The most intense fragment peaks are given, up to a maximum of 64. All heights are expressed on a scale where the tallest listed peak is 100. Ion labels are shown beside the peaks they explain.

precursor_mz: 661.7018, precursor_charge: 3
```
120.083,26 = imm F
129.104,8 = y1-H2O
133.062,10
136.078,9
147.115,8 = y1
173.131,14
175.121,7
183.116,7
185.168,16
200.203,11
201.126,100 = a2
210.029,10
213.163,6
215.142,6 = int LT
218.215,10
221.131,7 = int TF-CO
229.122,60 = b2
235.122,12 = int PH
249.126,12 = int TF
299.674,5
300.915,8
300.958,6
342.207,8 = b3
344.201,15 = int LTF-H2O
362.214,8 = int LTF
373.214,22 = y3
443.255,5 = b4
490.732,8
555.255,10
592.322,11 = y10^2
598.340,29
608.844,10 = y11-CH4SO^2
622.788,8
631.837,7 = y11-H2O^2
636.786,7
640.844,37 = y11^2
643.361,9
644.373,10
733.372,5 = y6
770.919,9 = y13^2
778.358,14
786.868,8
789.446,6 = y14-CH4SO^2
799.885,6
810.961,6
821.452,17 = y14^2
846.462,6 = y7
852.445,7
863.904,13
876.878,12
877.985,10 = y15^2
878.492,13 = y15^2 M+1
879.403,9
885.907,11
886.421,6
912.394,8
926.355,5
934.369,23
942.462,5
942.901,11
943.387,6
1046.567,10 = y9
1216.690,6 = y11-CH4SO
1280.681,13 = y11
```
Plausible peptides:
  DLLTFLPHSLLNVM[Oxidation]PEK - 99%
PTMs: oxidation on M14
Formula: C91H147N21O26S
Precursor error: +14.6 ppm
Explained intensity: 57%
Precursor neutral mass: 1982.084 Da
Stretches of unproven order: D1-L2, F5-L6, S9-L10, N12-M14, P15-E16

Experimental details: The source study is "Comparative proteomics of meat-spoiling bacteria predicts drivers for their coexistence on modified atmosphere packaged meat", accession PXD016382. Conditions of this sample: material: bacterial cells; medium: meat simulation medium; time: exponential growth phase. Proteins were subjected to digestion with trypsin. Instrument: Q Exactive HF-X (fragmentation by HCD).